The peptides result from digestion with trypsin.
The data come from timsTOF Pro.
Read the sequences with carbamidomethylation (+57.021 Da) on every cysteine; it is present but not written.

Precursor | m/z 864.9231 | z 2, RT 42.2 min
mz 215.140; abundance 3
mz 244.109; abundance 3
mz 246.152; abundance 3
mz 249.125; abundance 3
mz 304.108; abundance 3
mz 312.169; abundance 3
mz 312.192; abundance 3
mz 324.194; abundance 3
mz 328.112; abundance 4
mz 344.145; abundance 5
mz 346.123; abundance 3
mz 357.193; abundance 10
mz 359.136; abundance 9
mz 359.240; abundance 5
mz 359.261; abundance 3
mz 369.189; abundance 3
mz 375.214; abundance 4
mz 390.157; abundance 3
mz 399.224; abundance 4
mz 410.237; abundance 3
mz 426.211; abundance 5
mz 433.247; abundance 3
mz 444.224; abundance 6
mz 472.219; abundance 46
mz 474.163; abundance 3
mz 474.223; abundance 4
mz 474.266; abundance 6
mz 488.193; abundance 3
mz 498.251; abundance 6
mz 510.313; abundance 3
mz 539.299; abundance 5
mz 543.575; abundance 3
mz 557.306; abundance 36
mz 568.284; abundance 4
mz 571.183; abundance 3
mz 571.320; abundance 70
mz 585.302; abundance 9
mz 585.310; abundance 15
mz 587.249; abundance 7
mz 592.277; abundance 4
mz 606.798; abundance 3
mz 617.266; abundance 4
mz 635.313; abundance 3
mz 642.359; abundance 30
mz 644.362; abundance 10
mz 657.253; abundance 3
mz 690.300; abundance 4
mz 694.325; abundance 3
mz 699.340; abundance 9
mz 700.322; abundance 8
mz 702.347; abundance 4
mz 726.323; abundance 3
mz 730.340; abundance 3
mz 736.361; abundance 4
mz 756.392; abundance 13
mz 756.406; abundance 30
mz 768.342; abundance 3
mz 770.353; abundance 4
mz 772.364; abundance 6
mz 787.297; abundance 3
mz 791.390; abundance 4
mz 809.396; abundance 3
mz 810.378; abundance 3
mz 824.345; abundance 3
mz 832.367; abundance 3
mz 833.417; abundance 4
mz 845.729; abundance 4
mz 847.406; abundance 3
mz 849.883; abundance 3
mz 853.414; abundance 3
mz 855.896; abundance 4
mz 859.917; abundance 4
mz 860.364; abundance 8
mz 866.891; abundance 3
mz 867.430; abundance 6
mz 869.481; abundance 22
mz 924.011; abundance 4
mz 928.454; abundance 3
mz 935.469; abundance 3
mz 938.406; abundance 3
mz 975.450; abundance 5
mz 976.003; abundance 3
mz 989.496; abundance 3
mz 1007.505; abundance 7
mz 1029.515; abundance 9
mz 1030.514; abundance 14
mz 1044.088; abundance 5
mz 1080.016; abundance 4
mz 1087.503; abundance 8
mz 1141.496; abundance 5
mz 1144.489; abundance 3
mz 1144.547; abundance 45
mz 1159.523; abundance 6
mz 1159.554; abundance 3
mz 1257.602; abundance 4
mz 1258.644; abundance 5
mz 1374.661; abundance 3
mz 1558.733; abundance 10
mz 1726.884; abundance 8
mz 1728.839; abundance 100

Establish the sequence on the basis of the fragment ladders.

The precursor has m/z 864.9231 and charge 2+, which gives a neutral mass of 1727.832 Da.

y-ion ladder, read starting at the C-terminus, from H2O plus a proton (19.018):
y2 246.152: +227.134 = a gap, perhaps A + R, or L/I + N, or Q + V
y3 359.240: +113.088 = L/I
y4 474.266: +115.026 = D
y5 571.320: +97.054 = P
y6 642.359: +71.039 = A
y7 756.406: +114.047 = N
y8 869.481: +113.075 = L/I
y9 1029.515: +160.034 = C(+57.02)
y10 1144.547: +115.032 = D
y? 1558.733: +414.186 = a stretch that the mass alone does not identify
From the last y ion to the intact peptide (MH+): 170.11 = a gap, perhaps A + V, or G + L/I

b ladder as read from the N-terminus, with a proton (1.007) as the base:
b? 357.193: +356.186 = a stretch that the mass alone does not identify
b? 472.219: +115.026 = D
b? 585.302: +113.083 = L/I
b? 700.322: +115.020 = D
b? 860.364: +160.042 = C(+57.02)
b? 1087.503: +227.139 = a gap, perhaps A + R, or L/I + N, or Q + V

b 357.193 plus y 1558.733 differs from the neutral mass plus two protons by 186.08 = W

These steps get as far as (170.11 Da)WDLDCLNAPDL(227.134 Da), leaving the gaps open. I and L are not distinguished.

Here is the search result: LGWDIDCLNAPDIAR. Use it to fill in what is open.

- LG: calculated 170.106, observed 170.11
- AR: calculated 227.138, observed 227.134
Whole peptide: calculated 1727.830 Da, measured 1727.832.

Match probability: 0.99
Peak annotations: precursor 1728.839, y5 571.320, b4 472.219, y10 1144.547, a5 557.306, y6 642.359, y7 756.406, y8 869.481, b3 357.193, y13 1558.733, b5 585.302, internal GWD 359.136, y9 1029.515, b6 700.322, b7 860.364, b9 1087.503, a4 444.224, y4 474.266, b10-NH3 1141.496, internal DID 344.145, y3 359.240, y11 1257.602, internal GW 244.109, a7 832.367, y2 246.152